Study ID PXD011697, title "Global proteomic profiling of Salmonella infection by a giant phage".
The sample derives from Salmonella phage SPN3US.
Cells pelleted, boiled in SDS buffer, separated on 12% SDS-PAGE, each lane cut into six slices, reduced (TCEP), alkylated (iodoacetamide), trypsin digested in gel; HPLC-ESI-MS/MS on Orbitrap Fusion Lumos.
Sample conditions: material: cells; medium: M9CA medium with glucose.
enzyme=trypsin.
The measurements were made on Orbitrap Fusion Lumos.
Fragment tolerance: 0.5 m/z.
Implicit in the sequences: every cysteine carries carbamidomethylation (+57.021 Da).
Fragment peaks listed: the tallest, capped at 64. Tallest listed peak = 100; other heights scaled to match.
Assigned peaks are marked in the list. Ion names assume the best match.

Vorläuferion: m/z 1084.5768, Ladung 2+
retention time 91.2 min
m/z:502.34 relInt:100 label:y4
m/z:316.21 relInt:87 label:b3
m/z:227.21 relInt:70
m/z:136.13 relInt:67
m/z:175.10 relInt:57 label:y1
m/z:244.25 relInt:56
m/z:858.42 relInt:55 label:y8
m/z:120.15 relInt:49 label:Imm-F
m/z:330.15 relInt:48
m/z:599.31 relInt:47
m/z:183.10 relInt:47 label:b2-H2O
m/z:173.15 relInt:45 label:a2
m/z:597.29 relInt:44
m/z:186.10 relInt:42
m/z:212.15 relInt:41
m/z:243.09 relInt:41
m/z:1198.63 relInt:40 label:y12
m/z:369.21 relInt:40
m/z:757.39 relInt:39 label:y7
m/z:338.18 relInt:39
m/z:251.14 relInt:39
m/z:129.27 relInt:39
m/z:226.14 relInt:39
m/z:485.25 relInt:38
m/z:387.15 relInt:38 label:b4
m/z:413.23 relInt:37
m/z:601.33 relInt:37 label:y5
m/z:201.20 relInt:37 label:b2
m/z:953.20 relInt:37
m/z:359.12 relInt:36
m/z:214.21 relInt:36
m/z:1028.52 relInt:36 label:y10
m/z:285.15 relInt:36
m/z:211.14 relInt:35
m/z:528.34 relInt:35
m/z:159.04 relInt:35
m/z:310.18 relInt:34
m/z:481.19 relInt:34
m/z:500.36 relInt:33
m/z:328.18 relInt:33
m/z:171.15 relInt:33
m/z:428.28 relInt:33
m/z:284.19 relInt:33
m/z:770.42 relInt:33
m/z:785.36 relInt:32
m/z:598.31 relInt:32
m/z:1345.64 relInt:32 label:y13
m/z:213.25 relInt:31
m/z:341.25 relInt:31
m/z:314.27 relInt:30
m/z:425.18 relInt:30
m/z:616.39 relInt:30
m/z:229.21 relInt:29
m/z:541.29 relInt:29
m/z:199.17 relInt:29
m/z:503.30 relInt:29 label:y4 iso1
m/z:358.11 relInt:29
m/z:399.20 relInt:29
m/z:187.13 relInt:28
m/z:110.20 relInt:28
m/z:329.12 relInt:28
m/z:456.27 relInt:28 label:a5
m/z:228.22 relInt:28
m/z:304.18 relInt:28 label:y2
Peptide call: SIDAPEPIFGLAVTGVVPTER (0.90)
Monoisotopic mass: 2167.1525 Da
Precursor mass error: -6.2 ppm
Backbone bonds with an ion: 12 of 20
Termini: one end was not made by the enzyme
Order not fixed by the main ion series: S1-I2, P5-I8, G10-L11, A12-V13, G15-V16, P18-T19